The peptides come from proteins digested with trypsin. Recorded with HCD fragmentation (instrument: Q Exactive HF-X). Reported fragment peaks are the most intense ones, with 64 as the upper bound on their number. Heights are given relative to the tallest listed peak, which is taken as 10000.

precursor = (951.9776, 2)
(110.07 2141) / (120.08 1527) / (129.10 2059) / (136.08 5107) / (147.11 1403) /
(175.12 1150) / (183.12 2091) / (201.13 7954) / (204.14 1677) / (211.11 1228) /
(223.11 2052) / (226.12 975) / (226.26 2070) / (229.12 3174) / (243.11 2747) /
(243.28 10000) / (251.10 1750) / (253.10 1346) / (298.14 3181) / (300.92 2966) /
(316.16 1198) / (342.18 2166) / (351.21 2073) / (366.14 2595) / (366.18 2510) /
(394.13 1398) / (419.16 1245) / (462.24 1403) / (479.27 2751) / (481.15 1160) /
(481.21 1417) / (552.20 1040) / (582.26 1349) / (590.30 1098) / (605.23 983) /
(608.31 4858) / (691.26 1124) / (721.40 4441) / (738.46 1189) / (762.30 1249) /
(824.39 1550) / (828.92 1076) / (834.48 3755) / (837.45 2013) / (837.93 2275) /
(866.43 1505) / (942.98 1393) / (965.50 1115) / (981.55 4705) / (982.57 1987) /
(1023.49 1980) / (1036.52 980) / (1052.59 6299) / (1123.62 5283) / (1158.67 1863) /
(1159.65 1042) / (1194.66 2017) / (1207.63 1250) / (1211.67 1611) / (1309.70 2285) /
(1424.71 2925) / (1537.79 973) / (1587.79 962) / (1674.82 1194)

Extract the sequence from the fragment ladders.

Taking the precursor at m/z 951.9776 with its charge of 2+, we get a neutral mass of 1901.941 Da.

y ions read from the C-terminal end; the starting point is water plus a proton (19.018):
y1 147.11: +128.09 = K
y2 204.14: +57.03 = G
y3 351.21: +147.07 = F
y4 479.27: +128.06 = Q
y5 608.31: +129.04 = E
y6 721.40: +113.09 = L/I
y7 834.48: +113.08 = L/I
y8 981.55: +147.07 = F
y9 1052.59: +71.04 = A
y10 1123.62: +71.03 = A
y11 1194.66: +71.04 = A
y12 1309.70: +115.04 = D
y13 1424.71: +115.01 = D
y14 1587.79: +163.08 = Y
y15 1674.82: +87.03 = S
Intact peptide (MH+) less the final y ion: 228.13 = possibly D + L/I, or E + V

Here is the b series, read from the N-terminus and starting from a proton (1.007):
b2 229.12: +228.11 = possibly D + L/I, or E + V, or M + P
b3 316.16: +87.04 = S

Result: [228.11]SYDDAAAFLLEQFGK, incomplete where a mass is shown. L stands for leucine or isoleucine, which have the same mass.

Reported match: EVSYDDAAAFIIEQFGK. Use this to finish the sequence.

EV accounts for the 228.11 gap (calc. 228.111).
Whole peptide: calculated 1901.905 Da, measured 1901.941.

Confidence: good
Ions assigned:
120.08  imm. F
129.10  y1-18
136.08  imm. Y
147.11  y1
201.13  a2
204.14  y2
211.11  b2-18
223.11  int(SY-28)
229.12  b2
251.10  int(SY)
298.14  b3-18
316.16  b3
351.21  y3
394.13  int(YDD)
462.24  y4-17
479.27  y4
590.30  y5-18
608.31  y5
691.26  b6-18
721.40  y6
762.30  b7-18
834.48  y7
942.98  p-18^2+
981.55  y8
1052.59  y9
1123.62  y10
1194.66  y11
1309.70  y12
1424.71  y13
1587.79  y14
1674.82  y15
Looks chimeric with: DIHDTLEIVYNALEEK, 2+, precursor 951.49. Ions: b5 582.26, b7 824.39, y7 866.43, y8 965.50, y10 1207.63